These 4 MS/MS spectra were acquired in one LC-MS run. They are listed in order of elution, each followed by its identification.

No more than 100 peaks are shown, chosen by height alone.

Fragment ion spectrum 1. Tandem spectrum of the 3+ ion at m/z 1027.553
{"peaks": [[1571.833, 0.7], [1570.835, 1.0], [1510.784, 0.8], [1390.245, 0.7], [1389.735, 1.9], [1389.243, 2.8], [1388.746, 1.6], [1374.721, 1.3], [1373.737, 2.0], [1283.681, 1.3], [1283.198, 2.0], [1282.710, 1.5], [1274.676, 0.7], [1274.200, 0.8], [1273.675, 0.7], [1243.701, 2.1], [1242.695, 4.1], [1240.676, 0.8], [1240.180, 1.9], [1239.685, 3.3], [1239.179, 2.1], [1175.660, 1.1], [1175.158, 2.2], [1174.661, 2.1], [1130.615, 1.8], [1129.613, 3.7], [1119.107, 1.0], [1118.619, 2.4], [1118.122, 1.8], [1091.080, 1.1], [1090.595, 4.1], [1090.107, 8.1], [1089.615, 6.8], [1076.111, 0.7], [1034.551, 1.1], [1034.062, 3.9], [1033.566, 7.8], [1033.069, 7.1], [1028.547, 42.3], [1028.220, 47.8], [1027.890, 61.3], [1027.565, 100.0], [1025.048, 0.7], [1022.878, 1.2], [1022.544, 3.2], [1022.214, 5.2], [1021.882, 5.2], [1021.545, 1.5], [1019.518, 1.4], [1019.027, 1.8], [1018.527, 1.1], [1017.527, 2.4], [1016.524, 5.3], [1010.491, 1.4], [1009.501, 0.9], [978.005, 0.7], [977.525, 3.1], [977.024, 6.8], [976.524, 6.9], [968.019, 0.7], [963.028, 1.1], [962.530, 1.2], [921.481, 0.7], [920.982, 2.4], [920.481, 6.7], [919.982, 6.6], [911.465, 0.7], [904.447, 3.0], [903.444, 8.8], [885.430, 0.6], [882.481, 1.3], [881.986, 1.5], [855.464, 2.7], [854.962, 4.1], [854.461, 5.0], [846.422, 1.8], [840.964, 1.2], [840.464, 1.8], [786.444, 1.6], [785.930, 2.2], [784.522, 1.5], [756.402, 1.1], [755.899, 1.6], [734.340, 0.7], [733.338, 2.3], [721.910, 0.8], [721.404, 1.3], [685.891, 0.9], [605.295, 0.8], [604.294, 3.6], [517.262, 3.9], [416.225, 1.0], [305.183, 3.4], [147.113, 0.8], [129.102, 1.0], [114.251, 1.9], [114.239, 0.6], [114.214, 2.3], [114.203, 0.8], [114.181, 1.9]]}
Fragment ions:
m/z 129.102: y1-H2O
m/z 147.113: y1
m/z 305.183: y3
m/z 517.262: y5
m/z 604.294: y6
m/z 605.295: y6 isotope
m/z 685.891: b12^2
m/z 721.404: b13^2
m/z 721.910: b13^2 isotope
m/z 733.338: y7
m/z 734.340: y7 isotope
m/z 755.899: y14^2
m/z 756.402: y14^2 isotope
m/z 785.930: b14^2
m/z 846.422: y8
m/z 854.461: b15^2
m/z 854.962: b15^2 isotope
m/z 855.464: b15^2 2nd isotope
m/z 885.430: y9-H2O
m/z 903.444: y9
m/z 904.447: y9 isotope
m/z 911.465: b16-NH3^2
m/z 919.982: b16^2
m/z 920.481: b16^2 isotope
m/z 920.982: b16^2 2nd isotope
m/z 921.481: b16^2 3rd isotope
m/z 968.019: b17-NH3^2
m/z 976.524: b17^2
m/z 977.024: b17^2 isotope
m/z 977.525: b17^2 2nd isotope
m/z 1016.524: y10
m/z 1017.527: y10 isotope
m/z 1018.527: y10 2nd isotope
m/z 1021.545: prec-H2O^3
m/z 1021.882: prec-NH3^3
m/z 1022.214: prec-NH3^3 isotope
m/z 1022.544: prec-NH3^3 2nd isotope
m/z 1022.878: prec-NH3^3 3rd isotope
m/z 1033.069: b18^2
m/z 1033.566: b18^2 isotope
m/z 1034.062: b18^2 2nd isotope
m/z 1089.615: b19^2
m/z 1090.107: b19^2 isotope
m/z 1118.122: b20^2
m/z 1118.619: b20^2 isotope
m/z 1129.613: y11
m/z 1130.615: y11 isotope
m/z 1174.661: b21^2
m/z 1175.158: b21^2 isotope
m/z 1175.660: b21^2 2nd isotope
m/z 1239.179: b22^2
m/z 1239.685: b22^2 isotope
m/z 1240.180: b22^2 2nd isotope
m/z 1240.676: b22^2 3rd isotope
m/z 1242.695: y12
m/z 1243.701: y12 isotope
m/z 1274.200: b23-NH3^2
m/z 1282.710: b23^2
m/z 1373.737: y13
m/z 1388.746: b25^2
m/z 1389.243: b25^2 isotope
m/z 1389.735: b25^2 2nd isotope
m/z 1390.245: b25^2 3rd isotope
m/z 1510.784: y14
m/z 1570.835: b14
m/z 1571.833: b14 isotope
Sequence: IASAIARKNKWMAEHMLLLGIESPDGTK - 99%
Mods: none; Backbone bonds with an ion: 14 of 27; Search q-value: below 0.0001; From protein: Phosphoenolpyruvate carboxykinase [GTP] (pckG, B2URF0); Residues: 236-263

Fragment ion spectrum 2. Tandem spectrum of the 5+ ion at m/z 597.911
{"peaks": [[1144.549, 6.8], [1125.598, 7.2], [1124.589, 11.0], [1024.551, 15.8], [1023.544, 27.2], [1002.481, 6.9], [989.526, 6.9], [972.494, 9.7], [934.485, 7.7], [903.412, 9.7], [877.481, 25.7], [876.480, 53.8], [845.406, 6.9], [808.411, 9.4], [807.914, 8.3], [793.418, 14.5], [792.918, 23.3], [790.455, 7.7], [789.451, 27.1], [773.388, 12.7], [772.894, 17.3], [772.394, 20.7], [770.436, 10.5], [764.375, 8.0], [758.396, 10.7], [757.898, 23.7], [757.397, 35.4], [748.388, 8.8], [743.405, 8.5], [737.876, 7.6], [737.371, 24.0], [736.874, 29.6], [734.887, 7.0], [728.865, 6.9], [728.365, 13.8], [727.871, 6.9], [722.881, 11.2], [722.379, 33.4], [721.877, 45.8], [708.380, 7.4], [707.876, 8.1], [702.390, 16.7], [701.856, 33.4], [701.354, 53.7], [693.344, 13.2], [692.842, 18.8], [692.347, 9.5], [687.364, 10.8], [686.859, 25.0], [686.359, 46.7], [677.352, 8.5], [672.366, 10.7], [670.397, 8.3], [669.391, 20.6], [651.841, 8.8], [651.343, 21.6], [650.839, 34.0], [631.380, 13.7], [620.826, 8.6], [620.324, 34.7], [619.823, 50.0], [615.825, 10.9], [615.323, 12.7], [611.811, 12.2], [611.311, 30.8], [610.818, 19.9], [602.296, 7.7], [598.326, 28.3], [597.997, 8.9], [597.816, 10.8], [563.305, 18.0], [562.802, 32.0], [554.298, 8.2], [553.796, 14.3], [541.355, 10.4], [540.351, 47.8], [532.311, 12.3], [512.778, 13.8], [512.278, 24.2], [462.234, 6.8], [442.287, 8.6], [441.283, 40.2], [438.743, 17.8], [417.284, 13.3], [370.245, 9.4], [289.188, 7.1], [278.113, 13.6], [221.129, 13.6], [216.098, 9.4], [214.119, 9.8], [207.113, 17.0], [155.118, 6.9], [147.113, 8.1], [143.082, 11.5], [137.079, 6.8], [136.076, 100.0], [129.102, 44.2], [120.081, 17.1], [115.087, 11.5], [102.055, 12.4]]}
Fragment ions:
m/z 102.055: imm E
m/z 115.087: int(AA-CO)
m/z 120.081: imm F
m/z 129.102: y1-H2O
m/z 136.076: imm Y
m/z 137.079: imm Y isotope
m/z 143.082: int(AA)
m/z 147.113: y1
m/z 214.119: int(AAA)
m/z 216.098: int(NT)
m/z 278.113: int(YN)
m/z 289.188: y3
m/z 370.245: b4
m/z 417.284: y4
m/z 438.743: y9^2
m/z 441.283: b5
m/z 442.287: b5 isotope
m/z 512.278: y10^2
m/z 512.778: y10^2 isotope
m/z 532.311: y5
m/z 540.351: b6
m/z 541.355: b6 isotope
m/z 553.796: y11-H2O^2
m/z 554.298: y11-H2O^2 isotope
m/z 562.802: y11^2
m/z 563.305: y11^2 isotope
m/z 610.818: y12-H2O^2
m/z 611.311: y12-NH3^2
m/z 611.811: y12-NH3^2 isotope
m/z 615.323: b12^2
m/z 615.825: b12^2 isotope
m/z 619.823: y12^2
m/z 620.324: y12^2 isotope
m/z 620.826: y12^2 2nd isotope
m/z 631.380: y6
m/z 650.839: b13^2
m/z 651.343: b13^2 isotope
m/z 651.841: b13^2 2nd isotope
m/z 669.391: b7
m/z 670.397: b7 isotope
m/z 677.352: b14-H2O^2
m/z 686.359: b14^2
m/z 686.859: b14^2 isotope
m/z 687.364: b14^2 2nd isotope
m/z 692.347: y13-H2O^2
m/z 692.842: y13-NH3^2
m/z 693.344: y13-NH3^2 isotope
m/z 701.354: y13^2
m/z 701.856: y13^2 isotope
m/z 721.877: b15^2
m/z 722.379: b15^2 isotope
m/z 722.881: b15^2 2nd isotope
m/z 727.871: y14-H2O^2
m/z 728.365: y14-NH3^2
m/z 728.865: y14-NH3^2 isotope
m/z 736.874: y14^2
m/z 737.371: y14^2 isotope
m/z 737.876: y14^2 2nd isotope
m/z 748.388: b16-H2O^2
m/z 757.397: b16^2
m/z 757.898: b16^2 isotope
m/z 758.396: b16^2 2nd isotope
m/z 770.436: b8
m/z 772.394: y15^2
m/z 772.894: y15^2 isotope
m/z 789.451: y8
m/z 790.455: y8 isotope
m/z 792.918: b17^2
m/z 793.418: b17^2 isotope
m/z 807.914: y16^2
m/z 808.411: y16^2 isotope
m/z 876.480: y9
m/z 877.481: y9 isotope
m/z 972.494: b10
m/z 1023.544: y10
m/z 1024.551: y10 isotope
m/z 1124.589: y11
m/z 1125.598: y11 isotope
Sequence: KVAAAVETSDKEAAAAAYNTFSSAVDKAAK - 99%
Mods: none; Backbone bonds with an ion: 22 of 29; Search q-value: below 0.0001; From protein: Small ribosomal subunit protein bS20 (rpsT, B2UM23); Residues: 34-63

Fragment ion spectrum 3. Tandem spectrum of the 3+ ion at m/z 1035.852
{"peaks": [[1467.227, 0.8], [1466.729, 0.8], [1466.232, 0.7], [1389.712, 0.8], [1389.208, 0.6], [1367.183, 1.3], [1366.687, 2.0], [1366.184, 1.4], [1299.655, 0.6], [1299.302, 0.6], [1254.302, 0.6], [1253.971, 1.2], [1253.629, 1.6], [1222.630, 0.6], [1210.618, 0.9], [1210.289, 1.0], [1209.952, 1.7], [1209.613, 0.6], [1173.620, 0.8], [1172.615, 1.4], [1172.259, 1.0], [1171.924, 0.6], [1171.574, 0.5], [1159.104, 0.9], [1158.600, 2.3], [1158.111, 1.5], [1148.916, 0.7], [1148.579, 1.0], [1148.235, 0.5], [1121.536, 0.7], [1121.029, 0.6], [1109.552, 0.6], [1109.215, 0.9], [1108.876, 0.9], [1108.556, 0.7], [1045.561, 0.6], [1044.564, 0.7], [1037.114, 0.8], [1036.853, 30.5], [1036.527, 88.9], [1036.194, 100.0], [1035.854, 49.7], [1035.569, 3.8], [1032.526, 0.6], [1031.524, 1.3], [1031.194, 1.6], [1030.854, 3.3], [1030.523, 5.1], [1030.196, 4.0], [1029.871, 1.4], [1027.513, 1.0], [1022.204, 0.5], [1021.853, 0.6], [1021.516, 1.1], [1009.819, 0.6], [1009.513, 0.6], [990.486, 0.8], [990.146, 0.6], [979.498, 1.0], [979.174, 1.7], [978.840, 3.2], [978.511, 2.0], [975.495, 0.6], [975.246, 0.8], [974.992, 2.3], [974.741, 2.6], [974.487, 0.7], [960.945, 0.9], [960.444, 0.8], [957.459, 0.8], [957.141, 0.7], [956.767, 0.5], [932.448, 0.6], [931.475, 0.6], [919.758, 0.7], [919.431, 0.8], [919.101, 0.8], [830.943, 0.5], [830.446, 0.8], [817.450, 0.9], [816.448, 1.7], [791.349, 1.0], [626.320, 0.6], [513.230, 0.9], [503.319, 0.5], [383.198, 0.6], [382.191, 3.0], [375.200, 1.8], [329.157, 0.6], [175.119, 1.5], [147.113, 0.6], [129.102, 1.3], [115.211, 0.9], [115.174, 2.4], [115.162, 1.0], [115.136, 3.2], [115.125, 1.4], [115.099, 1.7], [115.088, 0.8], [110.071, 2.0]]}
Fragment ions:
m/z 175.119: y1
m/z 329.157: b3
m/z 375.200: y3
m/z 791.349: b6
m/z 830.446: y15^2
m/z 830.943: y15^2 isotope
m/z 960.444: b17^2
m/z 960.945: b17^2 isotope
m/z 978.511: y26^3
m/z 978.840: y26^3 isotope
m/z 979.174: y26^3 2nd isotope
m/z 1030.196: prec-NH3^3
m/z 1030.523: prec-NH3^3 isotope
m/z 1030.854: prec-NH3^3 2nd isotope
m/z 1031.194: prec-NH3^3 3rd isotope
m/z 1035.854: prec^3
m/z 1036.194: prec^3 isotope
m/z 1036.527: prec^3 2nd isotope
m/z 1036.853: prec^3 3rd isotope
m/z 1158.111: y22^2
m/z 1222.630: b22^2
m/z 1299.655: b24-H2O^2
m/z 1366.184: b25^2
m/z 1366.687: b25^2 isotope
m/z 1367.183: b25^2 2nd isotope
m/z 1389.208: y25^2
m/z 1389.712: y25^2 isotope
m/z 1466.232: b27^2
m/z 1466.729: b27^2 isotope
m/z 1467.227: b27^2 2nd isotope
Sequence: GDRWFEPTAGSLEAMRDLKLVAATDAER - 90%
Mods: none; Backbone bonds with an ion: 8 of 27; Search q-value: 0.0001; From protein: Uncharacterized protein (Amuc_1473, B2UL22); Residues: 284-311
Further peaks fit a co-eluting peptide: MLHMLASHYVSRDMPAQAAEVYHDLVKLDPTDSVAVK/4 at m/z 1035.27, with y1 147.113, b3 382.191, y5 503.319, b4 513.230, b5 626.320, y8 816.448, y9 931.475, y10 1044.564

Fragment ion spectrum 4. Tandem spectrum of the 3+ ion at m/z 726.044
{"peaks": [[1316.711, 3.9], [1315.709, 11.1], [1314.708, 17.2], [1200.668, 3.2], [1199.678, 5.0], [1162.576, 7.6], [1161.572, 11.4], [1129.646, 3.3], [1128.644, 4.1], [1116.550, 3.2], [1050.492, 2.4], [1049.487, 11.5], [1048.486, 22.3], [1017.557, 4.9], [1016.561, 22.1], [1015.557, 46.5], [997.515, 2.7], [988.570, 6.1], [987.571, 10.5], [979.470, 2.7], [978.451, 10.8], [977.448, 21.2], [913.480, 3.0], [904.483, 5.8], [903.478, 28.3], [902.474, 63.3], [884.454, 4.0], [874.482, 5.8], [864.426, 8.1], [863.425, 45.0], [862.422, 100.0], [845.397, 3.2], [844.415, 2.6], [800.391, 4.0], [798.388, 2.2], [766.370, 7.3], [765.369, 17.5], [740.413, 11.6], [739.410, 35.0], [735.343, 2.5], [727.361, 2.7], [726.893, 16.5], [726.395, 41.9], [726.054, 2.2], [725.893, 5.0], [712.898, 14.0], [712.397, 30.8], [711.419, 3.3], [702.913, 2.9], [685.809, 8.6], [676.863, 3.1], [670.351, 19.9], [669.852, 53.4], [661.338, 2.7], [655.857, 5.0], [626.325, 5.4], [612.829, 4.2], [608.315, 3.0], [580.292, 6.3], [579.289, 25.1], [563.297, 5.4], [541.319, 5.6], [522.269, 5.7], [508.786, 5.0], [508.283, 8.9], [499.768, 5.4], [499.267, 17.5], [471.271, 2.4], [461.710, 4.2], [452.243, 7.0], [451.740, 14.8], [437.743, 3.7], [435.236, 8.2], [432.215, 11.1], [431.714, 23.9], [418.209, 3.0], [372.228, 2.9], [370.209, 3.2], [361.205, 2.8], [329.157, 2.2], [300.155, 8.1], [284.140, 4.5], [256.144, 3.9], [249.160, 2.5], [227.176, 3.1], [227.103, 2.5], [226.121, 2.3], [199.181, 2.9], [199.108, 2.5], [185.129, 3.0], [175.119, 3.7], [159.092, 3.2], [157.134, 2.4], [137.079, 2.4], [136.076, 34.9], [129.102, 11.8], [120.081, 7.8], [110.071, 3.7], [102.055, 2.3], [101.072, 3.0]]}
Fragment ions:
m/z 136.076: imm Y
m/z 137.079: imm Y isotope
m/z 157.134: int(LA-CO)
m/z 159.092: imm W
m/z 175.119: y1
m/z 185.129: int(LA)
m/z 199.181: int(IL-CO)
m/z 227.176: int(IL)
m/z 256.144: int(PW-CO)
m/z 284.140: int(PW)
m/z 300.155: int(LAD)
m/z 329.157: b3
m/z 361.205: b7-H2O^2
m/z 370.209: b7^2
m/z 418.209: y3-NH3
m/z 431.714: y7^2
m/z 432.215: y7^2 isotope
m/z 435.236: y3
m/z 451.740: b8^2
m/z 452.243: b8^2 isotope
m/z 508.283: b9^2
m/z 508.786: b9^2 isotope
m/z 522.269: y4
m/z 579.289: y5
m/z 580.292: y5 isotope
m/z 608.315: b6-H2O
m/z 626.325: b6
m/z 711.419: a7
m/z 739.410: b7
m/z 740.413: b7 isotope
m/z 765.369: y6
m/z 766.370: y6 isotope
m/z 844.415: y7-H2O
m/z 845.397: y7-NH3
m/z 862.422: y7
m/z 863.425: y7 isotope
m/z 864.426: y7 2nd isotope
m/z 874.482: a8
m/z 902.474: b8
m/z 903.478: b8 isotope
m/z 904.483: b8 2nd isotope
m/z 977.448: y8
m/z 978.451: y8 isotope
m/z 1015.557: b9
m/z 1016.561: b9 isotope
m/z 1017.557: b9 2nd isotope
m/z 1048.486: y9
m/z 1049.487: y9 isotope
m/z 1050.492: y9 2nd isotope
m/z 1128.644: b10
m/z 1129.646: b10 isotope
m/z 1161.572: y10
m/z 1162.576: y10 isotope
m/z 1199.678: b11
m/z 1314.708: b12
m/z 1315.709: b12 isotope
m/z 1316.711: b12 2nd isotope
Sequence: DGRPVTLYILADPWGSPYR - 99%
Mods: none; Backbone bonds with an ion: 13 of 18; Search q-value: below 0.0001; From protein: Prepilin-type N-terminal cleavage/methylation domain-containing protein (Amuc_1583, B2ULL6); Residues: 144-162

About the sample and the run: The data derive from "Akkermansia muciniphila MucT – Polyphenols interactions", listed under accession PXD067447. Sampled organism(s): Akkermansia muciniphila ATCC BAA-835. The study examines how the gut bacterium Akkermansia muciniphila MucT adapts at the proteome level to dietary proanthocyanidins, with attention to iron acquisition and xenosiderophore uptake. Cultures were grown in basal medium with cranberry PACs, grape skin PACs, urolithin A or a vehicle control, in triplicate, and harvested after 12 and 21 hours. Conditions of this sample: strain: MucT (ATCC BAA-835); material: cells; medium: basal medium; treatment: vehicle control; time: 12 h. Enzyme: trypsin. Which instrument and fragmentation? Orbitrap Exploris 480 and HCD.